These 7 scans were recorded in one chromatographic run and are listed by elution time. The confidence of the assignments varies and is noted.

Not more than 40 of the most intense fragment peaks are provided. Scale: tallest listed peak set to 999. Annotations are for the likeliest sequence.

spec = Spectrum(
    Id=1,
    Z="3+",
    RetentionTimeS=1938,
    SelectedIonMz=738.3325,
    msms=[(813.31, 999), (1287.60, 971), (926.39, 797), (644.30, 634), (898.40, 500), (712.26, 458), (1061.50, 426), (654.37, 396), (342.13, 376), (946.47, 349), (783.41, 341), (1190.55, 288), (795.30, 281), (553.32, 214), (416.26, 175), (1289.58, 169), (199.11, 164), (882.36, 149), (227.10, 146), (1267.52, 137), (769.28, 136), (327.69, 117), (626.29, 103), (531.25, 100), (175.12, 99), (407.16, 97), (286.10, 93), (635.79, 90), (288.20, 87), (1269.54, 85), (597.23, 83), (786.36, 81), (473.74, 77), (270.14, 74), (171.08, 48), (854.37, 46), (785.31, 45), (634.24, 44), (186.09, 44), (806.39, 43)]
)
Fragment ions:
175.12: y1
288.20: y2
416.26: y3
553.32: y4
654.37: y5
327.69: y5^2+
783.41: y6
946.47: y7
473.74: y7^2+
1061.50: y8
531.25: y8^2+
1190.55: y9
1287.60: y10
644.30: y10^2+
635.79: y10-NH3^2+
199.11: PE-CO internal
227.10: PE internal
342.13: PED internal
634.24: PEDYE internal
Peptide call: YRC[Carbamidomethyl]N[Deamidated]DTIPEDYETHQLR as its M+2 isotope
Est. probability: 80%
Close rivals: YRC[Carbamidomethyl]NDTIPEDYETHQLR as its M+3 isotope (5%)
The 1 Da shift has two readings: isotope or deamidation.

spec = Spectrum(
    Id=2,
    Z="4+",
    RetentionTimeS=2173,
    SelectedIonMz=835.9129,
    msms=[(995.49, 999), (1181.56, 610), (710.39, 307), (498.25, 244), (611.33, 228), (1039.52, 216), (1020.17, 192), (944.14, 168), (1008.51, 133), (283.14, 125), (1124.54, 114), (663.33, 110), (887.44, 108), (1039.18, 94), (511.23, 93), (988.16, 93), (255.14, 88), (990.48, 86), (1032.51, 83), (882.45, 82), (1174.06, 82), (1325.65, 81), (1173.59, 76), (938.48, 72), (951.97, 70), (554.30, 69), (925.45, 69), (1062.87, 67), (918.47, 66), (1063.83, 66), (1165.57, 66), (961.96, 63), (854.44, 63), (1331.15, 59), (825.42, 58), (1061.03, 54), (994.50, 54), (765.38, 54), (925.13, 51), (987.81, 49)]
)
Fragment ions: -
Peptide call: not identified

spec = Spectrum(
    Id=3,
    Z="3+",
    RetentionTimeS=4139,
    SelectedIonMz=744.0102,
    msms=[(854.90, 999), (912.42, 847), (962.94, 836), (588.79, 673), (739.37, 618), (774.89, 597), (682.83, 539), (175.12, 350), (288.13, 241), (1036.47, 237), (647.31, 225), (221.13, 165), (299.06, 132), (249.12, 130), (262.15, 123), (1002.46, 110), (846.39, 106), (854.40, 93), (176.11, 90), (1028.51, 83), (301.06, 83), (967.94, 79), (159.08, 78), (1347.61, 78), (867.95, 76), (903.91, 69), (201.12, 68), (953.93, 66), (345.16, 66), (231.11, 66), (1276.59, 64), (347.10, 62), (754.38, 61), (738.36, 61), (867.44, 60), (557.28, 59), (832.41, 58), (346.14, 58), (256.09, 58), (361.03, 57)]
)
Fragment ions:
175.12: y1
588.79: y9^2+
738.36: y12^2+
159.08: b2
557.28: y4-NH3
1028.51: y8-NH3
288.13: b3-H2O
Peptide call: GTFTDC[Carbamidomethyl]ALAN[Deamidated]MTEQIRQDR as its M+2 isotope
Est. probability: 60%

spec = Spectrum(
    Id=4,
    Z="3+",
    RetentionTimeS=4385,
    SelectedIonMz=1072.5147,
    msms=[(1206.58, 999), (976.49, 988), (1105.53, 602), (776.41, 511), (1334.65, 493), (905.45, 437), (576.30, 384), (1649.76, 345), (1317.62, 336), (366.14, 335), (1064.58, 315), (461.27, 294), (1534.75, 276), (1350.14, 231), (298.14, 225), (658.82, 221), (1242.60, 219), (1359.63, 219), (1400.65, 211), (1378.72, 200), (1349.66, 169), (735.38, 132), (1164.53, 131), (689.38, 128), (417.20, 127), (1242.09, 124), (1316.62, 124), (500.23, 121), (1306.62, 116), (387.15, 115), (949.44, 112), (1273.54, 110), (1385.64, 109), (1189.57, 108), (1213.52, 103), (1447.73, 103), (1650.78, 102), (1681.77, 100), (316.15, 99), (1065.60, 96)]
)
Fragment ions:
461.27: y4
576.30: y5
689.38: y6
776.41: y7
905.45: y8
976.49: y9
1105.53: y10
1206.58: y11
1334.65: y12
1447.73: y13
1534.75: y14
1649.76: y15
316.15: b3
417.20: b4
1189.57: y11-NH3
1316.62: y12-H2O
1317.62: y12-NH3
658.82: y12-H2O^2+
298.14: b3-H2O
500.23: b5-H2O
Peptide call: LSDTTSQSNSTAKELDSLQTEAESLDNTVK as its M+3 isotope
Est. probability: 60%
Close rivals: LSDTTSQSN[Deamidated]STAKELDSLQTEAESLDNTVK as its M+2 isotope (20%); LSDTTSQ[Deamidated]SNSTAKELDSLQTEAESLDNTVK as its M+2 isotope (5%)
The 1 Da shift has two readings: isotope or deamidation.

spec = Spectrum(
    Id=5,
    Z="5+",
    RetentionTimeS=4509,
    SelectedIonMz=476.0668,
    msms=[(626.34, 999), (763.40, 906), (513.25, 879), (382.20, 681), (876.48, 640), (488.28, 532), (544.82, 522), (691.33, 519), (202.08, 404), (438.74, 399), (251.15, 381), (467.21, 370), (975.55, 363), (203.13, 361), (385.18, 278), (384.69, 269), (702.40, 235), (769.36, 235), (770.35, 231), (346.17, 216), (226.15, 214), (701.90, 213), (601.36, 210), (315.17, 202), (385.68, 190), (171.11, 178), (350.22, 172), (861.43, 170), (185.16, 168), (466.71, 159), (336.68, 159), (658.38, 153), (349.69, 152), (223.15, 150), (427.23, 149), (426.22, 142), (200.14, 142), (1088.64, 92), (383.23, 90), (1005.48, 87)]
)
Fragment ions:
426.22: y3
513.25: y4
626.34: y5
763.40: y6
382.20: y6^2+
876.48: y7
438.74: y7^2+
975.55: y8
488.28: y8^2+
1088.64: y9
544.82: y9^2+
601.36: y10^2+
658.38: y11^2+
701.90: y12^2+
171.11: b2
202.08: SN internal
223.15: LH-CO internal
226.15: PK internal
251.15: LH internal
315.17: NIS internal
350.22: VLH internal
702.40: y12^2+ isotope
Peptide call: GLPKN[Deamidated]SFNISNLLVLHLSHNR as its M+2 isotope
Est. probability: 45%
Close rivals: GLPKNSFN[Deamidated]ISNLLVLHLSHNR as its M+2 isotope (40%)

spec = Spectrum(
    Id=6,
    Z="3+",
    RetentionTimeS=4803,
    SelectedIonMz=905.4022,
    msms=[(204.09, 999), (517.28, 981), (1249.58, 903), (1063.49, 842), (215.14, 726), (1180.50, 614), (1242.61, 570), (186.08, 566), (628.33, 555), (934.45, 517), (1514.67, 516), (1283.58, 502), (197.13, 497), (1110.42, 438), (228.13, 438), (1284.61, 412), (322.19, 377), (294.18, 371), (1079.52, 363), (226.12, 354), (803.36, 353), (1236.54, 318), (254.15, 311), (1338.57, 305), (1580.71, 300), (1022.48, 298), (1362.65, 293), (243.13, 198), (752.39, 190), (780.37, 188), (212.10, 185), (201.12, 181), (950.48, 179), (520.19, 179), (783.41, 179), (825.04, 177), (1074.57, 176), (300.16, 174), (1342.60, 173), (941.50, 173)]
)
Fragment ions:
517.28: y4
934.45: y7
1063.49: y8
1249.58: y9
1362.65: y10
243.13: b2
215.14: a2
254.15: PGV internal
Peptide call: ELPGVC[Carbamidomethyl]N[Deamidated]ETMM[Oxidation]ALWEEC[Carbamidomethyl]KPC[Carbamidomethyl]LK as its M+2 isotope
Est. probability: 50%
Close rivals: ELP[Oxidation]GVC[Carbamidomethyl]NETMMALWEEC[Carbamidomethyl]KPC[Carbamidomethyl]LK as its M+3 isotope (25%); ELPGVC[Carbamidomethyl]NETMM[Oxidation]ALWEEC[Carbamidomethyl]KPC[Carbamidomethyl]LK as its M+3 isotope (10%)

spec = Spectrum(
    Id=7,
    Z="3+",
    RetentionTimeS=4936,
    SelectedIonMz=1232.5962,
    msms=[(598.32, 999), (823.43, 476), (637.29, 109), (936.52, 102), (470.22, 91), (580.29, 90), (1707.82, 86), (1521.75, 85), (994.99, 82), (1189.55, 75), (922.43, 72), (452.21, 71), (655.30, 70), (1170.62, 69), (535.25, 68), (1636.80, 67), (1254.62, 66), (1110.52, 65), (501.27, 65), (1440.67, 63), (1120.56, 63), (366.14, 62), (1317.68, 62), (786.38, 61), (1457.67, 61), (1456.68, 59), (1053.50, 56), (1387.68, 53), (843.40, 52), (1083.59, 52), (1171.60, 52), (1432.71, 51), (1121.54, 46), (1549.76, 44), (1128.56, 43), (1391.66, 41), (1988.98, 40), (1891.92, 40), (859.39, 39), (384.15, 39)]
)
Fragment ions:
501.27: y4
598.32: y5
823.43: y7
936.52: y8
1083.59: y9
1170.62: y10
1317.68: y11
1432.71: y12
1636.80: y14
1891.92: y17
1988.98: y18
994.99: y18^2+
1120.56: y21^2+
1387.68: y27^2+
1549.76: y31^2+
655.30: b8
922.43: b11
1189.55: b14
1456.68: b17
1707.82: b20
384.15: b5-H2O
637.29: b8-H2O
452.21: PPQE internal
535.25: PP[Oxidation]GPP[Oxidation]G internal
1457.67: b17 isotope
Peptide call: TGDAGPVGPP[Oxidation]GPP[Oxidation]GPP[Oxidation]GPPGPPSAGFDFSFLPQPPQEK
Est. probability: 25%
Close rivals: TGDAGPVGPP[Oxidation]GPP[Oxidation]GPPGPP[Oxidation]GPPSAGFDFSFLPQPPQEK (10%)
The doubt is over which residue is modified.

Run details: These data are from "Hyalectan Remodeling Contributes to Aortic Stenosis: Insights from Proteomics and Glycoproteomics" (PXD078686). Sample source (organism): Homo sapiens. Human aortic valve leaflets from heart transplant donors (controls) and from patients with calcific aortic valve disease, the latter split into noncalcified and calcified regions, were profiled by extracellular matrix proteomics to study hyalectan remodelling. This dataset holds the guanidine hydrochloride (core matrisome) extracts. Recorded for this sample: material: aortic valve leaflet; extract: 4 M guanidine hydrochloride extract (core matrisome), deglycosylated. The proteins were cleaved with trypsin. Acquired on Q Exactive HF with HCD.